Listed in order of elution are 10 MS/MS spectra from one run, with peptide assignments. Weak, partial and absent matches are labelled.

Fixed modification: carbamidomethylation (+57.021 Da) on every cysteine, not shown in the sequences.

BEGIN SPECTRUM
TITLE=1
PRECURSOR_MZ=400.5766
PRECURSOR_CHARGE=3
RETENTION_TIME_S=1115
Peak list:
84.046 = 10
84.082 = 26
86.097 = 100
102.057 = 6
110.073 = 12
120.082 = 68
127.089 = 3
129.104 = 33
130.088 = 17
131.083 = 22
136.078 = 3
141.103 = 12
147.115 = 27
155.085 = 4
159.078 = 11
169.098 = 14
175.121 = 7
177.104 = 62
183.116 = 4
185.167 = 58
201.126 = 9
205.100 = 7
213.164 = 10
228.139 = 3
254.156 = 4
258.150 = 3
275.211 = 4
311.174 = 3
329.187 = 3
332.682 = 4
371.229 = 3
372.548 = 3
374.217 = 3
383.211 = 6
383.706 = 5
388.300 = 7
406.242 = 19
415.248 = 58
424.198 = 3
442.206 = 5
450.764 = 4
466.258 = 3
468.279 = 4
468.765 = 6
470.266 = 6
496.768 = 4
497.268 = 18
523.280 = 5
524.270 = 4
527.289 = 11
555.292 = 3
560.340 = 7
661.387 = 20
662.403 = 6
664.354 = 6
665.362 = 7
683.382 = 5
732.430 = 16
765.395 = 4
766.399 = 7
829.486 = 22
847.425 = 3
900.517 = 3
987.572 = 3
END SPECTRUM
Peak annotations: 84.05 -> Imm-E-H2O; 84.08 -> Imm-K-NH3; 86.10 -> Imm-L/I; 102.06 -> Imm-E; 129.10 -> y1-H2O; 130.09 -> y1-NH3; 131.08 -> y2²⁺; 147.12 -> y1; 183.12 -> b2-H2O; 201.13 -> b2; 311.17 -> internal AKE-H2O; 329.19 -> internal AKE; 371.23 -> b4; 406.24 -> y7-H2O²⁺; 415.25 -> y7²⁺; 450.76 -> y8²⁺; 683.38 -> y6-H2O; 829.49 -> y7; 900.52 -> y8
First choice: SLVAKEIPTNK
How sure: good
Other contenders: n/a
Error: +13.2 ppm | Cleavages seen: 5 of 10 | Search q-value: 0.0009

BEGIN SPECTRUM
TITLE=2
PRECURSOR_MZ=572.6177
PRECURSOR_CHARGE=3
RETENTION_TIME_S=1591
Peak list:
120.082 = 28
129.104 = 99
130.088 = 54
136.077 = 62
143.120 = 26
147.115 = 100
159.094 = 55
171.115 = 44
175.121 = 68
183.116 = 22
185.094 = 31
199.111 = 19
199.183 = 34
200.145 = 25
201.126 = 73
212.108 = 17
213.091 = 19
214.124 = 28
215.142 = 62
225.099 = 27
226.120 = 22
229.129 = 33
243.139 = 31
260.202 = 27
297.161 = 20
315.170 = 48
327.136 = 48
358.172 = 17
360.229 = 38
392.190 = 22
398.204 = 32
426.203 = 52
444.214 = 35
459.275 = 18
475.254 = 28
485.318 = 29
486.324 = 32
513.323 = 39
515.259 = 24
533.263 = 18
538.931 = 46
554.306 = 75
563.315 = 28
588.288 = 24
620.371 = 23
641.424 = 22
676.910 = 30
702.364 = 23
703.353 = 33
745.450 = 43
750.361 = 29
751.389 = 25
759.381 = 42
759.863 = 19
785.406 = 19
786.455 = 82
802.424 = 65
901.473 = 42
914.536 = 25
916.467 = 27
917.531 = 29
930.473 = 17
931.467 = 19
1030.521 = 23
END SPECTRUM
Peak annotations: 129.10 -> y1-H2O; 130.09 -> y1-NH3; 147.12 -> y1; 171.12 -> a2; 199.11 -> b2; 260.20 -> y2; 538.93 -> y14³⁺; 588.29 -> y10²⁺; 750.36 -> y13-H2O²⁺; 751.39 -> y6; 759.38 -> y13²⁺
First choice: TPNDLTGEHSCIMLK
How sure: fair
Other contenders: n/a

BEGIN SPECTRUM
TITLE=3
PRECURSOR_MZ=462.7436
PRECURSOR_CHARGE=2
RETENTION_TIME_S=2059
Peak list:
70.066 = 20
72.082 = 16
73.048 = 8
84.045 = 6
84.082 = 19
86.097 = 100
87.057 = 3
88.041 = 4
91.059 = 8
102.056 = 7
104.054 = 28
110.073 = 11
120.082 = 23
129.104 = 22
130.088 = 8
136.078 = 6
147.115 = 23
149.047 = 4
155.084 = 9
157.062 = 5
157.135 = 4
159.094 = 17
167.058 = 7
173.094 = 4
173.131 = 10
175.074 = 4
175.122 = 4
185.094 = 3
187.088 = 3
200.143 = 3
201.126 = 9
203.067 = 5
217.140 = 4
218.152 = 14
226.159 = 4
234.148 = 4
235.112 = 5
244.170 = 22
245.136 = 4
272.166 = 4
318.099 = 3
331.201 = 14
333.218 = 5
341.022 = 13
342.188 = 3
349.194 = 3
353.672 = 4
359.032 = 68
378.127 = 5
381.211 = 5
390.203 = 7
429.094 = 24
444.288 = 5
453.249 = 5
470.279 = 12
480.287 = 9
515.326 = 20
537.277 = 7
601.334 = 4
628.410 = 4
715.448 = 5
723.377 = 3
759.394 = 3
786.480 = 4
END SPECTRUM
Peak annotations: 84.08 -> Imm-K-NH3; 86.10 -> Imm-L/I; 88.04 -> Imm-D; 120.08 -> Imm-F; 129.10 -> y1-H2O; 130.09 -> y1-NH3; 147.12 -> y1; 175.07 -> a2; 203.07 -> b2; 234.15 -> y2; 318.10 -> b3; 381.21 -> y3
First choice: SDDLLFSK
How sure: tentative
Other contenders: n/a

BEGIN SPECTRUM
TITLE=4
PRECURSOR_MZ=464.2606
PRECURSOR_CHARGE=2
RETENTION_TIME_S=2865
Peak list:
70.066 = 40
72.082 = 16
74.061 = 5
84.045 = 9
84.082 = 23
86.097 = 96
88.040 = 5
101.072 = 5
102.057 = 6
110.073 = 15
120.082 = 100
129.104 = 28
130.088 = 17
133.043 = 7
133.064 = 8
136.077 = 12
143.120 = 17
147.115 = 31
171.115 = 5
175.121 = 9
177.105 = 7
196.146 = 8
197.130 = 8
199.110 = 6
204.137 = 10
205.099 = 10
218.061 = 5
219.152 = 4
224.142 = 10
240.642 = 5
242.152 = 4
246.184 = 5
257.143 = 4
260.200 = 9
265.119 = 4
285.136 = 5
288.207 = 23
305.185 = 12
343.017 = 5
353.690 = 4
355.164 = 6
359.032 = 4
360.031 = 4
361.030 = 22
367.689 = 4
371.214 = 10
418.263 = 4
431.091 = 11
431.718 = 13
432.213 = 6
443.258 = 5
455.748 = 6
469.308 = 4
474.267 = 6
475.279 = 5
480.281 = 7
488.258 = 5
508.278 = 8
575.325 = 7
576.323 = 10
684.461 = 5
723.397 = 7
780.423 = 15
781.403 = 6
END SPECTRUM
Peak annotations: none made
First choice: no confident match

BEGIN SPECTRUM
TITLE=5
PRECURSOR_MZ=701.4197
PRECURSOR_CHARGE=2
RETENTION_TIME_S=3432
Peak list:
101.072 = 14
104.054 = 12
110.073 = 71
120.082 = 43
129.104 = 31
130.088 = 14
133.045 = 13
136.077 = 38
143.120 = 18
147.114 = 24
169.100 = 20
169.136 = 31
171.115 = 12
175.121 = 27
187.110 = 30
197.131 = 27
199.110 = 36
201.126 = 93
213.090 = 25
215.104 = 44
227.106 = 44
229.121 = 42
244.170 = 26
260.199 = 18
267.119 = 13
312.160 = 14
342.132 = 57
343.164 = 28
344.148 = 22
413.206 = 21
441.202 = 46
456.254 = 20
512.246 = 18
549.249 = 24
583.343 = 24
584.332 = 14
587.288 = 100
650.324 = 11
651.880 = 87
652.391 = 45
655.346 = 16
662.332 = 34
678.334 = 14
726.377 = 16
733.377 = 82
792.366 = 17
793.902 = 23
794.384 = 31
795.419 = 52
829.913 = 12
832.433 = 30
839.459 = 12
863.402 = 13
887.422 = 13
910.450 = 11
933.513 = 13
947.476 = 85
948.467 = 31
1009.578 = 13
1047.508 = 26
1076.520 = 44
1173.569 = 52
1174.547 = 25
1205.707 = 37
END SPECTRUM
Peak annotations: 129.10 -> y1-H2O; 130.09 -> y1-NH3; 147.11 -> y1; 169.14 -> a2; 197.13 -> b2; 244.17 -> y2; 651.88 -> y13²⁺; 655.35 -> y6; 726.38 -> y7; 839.46 -> y8; 1009.58 -> y10; 1205.71 -> y12
First choice: VPPVGILAPEANPK
How sure: good
Other contenders: n/a
Error: +15.8 ppm | Cleavages seen: 8 of 13 | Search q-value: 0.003

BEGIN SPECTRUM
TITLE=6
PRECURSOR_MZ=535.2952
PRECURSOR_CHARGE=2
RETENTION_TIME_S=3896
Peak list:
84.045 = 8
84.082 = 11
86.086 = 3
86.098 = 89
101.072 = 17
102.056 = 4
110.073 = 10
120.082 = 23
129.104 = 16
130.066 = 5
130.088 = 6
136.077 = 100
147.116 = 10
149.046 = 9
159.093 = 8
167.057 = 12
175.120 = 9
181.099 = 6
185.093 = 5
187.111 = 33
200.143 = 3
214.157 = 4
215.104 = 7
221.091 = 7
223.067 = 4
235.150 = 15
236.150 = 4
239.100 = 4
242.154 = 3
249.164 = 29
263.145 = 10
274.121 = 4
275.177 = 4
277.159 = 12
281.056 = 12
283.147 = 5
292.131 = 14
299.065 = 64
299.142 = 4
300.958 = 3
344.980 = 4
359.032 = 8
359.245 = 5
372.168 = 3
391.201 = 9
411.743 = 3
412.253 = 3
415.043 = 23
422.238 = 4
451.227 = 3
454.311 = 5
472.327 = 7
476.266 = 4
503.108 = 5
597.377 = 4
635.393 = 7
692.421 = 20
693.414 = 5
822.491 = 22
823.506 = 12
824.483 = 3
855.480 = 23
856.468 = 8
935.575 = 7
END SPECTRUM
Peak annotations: 86.10 -> Imm-L/I; 136.08 -> Imm-Y; 175.12 -> y1; 187.11 -> a2; 215.10 -> b2; 359.25 -> y3; 472.33 -> y4; 635.39 -> y5; 692.42 -> y6; 855.48 -> y7
First choice: DVYGYLLAR
How sure: good
Other contenders: n/a
Error: +14.4 ppm | Cleavages seen: 6 of 8 | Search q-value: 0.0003

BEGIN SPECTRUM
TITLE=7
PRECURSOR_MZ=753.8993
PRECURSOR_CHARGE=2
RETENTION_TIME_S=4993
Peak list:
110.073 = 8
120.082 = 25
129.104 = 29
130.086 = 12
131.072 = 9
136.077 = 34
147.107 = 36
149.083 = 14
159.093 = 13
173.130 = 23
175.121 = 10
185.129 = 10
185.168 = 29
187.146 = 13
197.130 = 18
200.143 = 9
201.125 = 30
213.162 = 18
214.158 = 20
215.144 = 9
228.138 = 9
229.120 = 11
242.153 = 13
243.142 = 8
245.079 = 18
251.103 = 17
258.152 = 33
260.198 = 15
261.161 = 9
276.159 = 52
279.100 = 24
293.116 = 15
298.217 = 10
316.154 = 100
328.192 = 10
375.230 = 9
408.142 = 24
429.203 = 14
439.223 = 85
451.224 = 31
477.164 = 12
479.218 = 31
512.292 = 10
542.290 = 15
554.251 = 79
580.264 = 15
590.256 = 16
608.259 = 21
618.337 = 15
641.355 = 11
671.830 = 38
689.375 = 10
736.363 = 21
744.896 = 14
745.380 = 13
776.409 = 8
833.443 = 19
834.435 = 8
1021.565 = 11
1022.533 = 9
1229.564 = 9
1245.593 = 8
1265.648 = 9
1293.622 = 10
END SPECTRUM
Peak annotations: 129.10 -> y1-H2O; 130.09 -> y1-NH3; 136.08 -> Imm-Y; 214.16 -> a2; 242.15 -> b2; 260.20 -> y2; 375.23 -> y3; 744.90 -> precursor-H2O²⁺; 745.38 -> precursor-NH3²⁺; 1021.57 -> y8; 1229.56 -> b10-H2O; 1265.65 -> y10
First choice: QLDEYQELLDIK
How sure: tentative
Other contenders: n/a

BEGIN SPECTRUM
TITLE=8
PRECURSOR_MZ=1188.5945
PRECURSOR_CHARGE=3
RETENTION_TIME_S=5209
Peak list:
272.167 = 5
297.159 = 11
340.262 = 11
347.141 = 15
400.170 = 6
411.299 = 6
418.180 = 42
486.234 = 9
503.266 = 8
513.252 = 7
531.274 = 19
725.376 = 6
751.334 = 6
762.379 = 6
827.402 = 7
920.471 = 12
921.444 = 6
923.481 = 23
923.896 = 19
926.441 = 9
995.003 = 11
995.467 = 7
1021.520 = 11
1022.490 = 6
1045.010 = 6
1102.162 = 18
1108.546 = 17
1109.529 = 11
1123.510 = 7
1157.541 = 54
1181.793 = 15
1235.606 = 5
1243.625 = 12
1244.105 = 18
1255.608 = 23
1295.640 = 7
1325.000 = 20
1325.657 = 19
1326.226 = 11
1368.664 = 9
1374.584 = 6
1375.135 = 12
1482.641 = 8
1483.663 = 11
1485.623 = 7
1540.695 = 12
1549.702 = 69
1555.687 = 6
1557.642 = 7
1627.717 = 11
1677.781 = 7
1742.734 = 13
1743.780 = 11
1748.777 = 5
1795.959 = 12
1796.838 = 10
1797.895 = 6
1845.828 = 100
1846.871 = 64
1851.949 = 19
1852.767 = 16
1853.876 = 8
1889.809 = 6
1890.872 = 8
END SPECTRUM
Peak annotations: 272.17 -> y2; 340.26 -> b3; 411.30 -> b4; 995.47 -> y17²⁺; 1045.01 -> y18²⁺; 1109.53 -> y19²⁺; 1375.14 -> y24²⁺; 1540.70 -> y13
First choice: LLLASTSEVYGDPEVHPQSEDYWGHVN(+0.98)PIGPR
How sure: speculative
Other contenders: LLLASTSEVYGDPEVHPQSEDYWGHVNPIGPR selected as M+1 [speculative]; LLLASTSEVYGDPEVHPQ(+0.98)SEDYWGHVNPIGPR [speculative]

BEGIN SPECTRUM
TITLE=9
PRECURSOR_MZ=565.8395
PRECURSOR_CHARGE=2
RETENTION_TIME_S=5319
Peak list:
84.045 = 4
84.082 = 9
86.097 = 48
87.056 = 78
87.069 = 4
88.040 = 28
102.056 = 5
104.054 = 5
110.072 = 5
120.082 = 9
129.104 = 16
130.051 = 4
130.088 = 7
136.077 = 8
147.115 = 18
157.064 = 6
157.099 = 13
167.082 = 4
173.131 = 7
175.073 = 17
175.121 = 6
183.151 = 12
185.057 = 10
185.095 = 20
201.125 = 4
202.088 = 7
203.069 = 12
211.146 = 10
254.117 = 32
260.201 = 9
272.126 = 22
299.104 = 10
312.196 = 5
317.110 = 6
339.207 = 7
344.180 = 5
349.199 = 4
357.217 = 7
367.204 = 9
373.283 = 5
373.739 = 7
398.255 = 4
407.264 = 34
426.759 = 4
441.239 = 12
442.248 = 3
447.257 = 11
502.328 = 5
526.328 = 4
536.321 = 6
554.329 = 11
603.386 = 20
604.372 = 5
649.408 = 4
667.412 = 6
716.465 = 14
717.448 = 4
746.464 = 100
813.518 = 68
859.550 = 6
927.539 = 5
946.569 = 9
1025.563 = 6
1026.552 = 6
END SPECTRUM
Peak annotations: 86.10 -> Imm-L/I; 120.08 -> Imm-F; 157.10 -> a2; 167.08 -> b2-H2O; 175.12 -> y1; 185.10 -> b2; 254.12 -> b3-H2O; 272.13 -> b3; 312.20 -> internal PIT; 367.20 -> b4-H2O; 373.74 -> y6²⁺; 536.32 -> y4; 649.41 -> y5; 746.46 -> y6; 859.55 -> y7; 946.57 -> y8
First choice: SPSIPITFLR
How sure: firm
Other contenders: n/a
Error: +13.2 ppm | Cleavages seen: 6 of 9 | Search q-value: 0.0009

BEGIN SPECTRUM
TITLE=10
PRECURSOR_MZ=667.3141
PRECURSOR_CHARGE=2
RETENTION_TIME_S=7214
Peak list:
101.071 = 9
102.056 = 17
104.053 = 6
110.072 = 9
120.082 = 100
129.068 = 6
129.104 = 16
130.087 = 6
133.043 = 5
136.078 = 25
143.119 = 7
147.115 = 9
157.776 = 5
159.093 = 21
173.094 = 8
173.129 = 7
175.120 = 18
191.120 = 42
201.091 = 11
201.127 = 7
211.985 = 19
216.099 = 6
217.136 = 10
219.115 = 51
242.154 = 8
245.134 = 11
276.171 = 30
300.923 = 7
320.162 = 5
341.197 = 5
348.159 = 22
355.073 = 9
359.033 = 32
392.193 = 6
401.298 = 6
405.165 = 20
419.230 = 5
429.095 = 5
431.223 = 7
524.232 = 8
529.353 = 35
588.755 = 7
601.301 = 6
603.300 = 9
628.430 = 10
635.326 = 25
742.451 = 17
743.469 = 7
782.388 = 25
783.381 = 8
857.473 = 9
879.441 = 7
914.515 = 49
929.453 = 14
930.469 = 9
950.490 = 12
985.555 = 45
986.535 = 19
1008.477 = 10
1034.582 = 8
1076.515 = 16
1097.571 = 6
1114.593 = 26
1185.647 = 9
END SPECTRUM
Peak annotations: 120.08 -> Imm-F; 133.04 -> a1; 175.12 -> y1; 276.17 -> y2; 405.17 -> b3; 635.33 -> y5; 782.39 -> y6; 929.45 -> y7; 1076.52 -> y8
First choice: CPFFFPFDTR
How sure: firm
Other contenders: n/a
Error: +13.1 ppm | Cleavages seen: 6 of 9 | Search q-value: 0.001

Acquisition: The origin of the sample is Homo sapiens. Recorded for this sample: strain: HK-2; material: cells; treatment: sodium oxalate. Proteins were cut into peptides with trypsin. The instrument in this experiment was Q Exactive; ions were fragmented by HCD.